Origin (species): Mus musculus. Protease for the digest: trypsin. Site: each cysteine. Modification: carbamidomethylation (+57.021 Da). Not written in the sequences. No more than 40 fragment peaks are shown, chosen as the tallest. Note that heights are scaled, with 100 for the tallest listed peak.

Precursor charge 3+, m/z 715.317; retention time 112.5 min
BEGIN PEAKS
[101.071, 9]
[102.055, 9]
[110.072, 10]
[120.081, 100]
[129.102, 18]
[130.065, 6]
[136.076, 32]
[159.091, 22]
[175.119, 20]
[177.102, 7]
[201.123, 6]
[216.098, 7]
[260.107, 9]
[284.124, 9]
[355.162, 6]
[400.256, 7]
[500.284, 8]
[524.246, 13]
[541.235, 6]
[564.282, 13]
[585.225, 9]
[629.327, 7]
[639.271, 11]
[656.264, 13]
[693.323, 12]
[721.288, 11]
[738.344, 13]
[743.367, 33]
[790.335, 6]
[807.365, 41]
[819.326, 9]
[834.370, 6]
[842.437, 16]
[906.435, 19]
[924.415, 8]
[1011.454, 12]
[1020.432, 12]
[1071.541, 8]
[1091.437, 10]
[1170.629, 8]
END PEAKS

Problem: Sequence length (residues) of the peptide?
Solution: 18 residues.

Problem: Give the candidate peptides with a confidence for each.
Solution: APDAWDYSQGFVNEEM[Oxidation]IR (confidence 99%)

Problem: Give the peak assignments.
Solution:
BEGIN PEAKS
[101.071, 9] imm Q
[102.055, 9] imm E
[110.072, 10] ?
[120.081, 100] imm F
[129.102, 18] ?
[130.065, 6] ?
[136.076, 32] imm Y
[159.091, 22] imm W
[175.119, 20] y1
[177.102, 7] ?
[201.123, 6] ?
[216.098, 7] internal SQ
[260.107, 9] ?
[284.124, 9] b3
[355.162, 6] b4
[400.256, 7] ?
[500.284, 8] y4-CH4SO
[524.246, 13] ?
[541.235, 6] b5
[564.282, 13] y4
[585.225, 9] ?
[629.327, 7] y5-CH4SO
[639.271, 11] ?
[656.264, 13] b6
[693.323, 12] y5
[721.288, 11] ?
[738.344, 13] ?
[743.367, 33] y6-CH4SO
[790.335, 6] y6-NH3
[807.365, 41] y6
[819.326, 9] b7
[834.370, 6] ?
[842.437, 16] y7-CH4SO
[906.435, 19] y7
[924.415, 8] ?
[1011.454, 12] ?
[1020.432, 12] ?
[1071.541, 8] ?
[1091.437, 10] b10
[1170.629, 8] ?
END PEAKS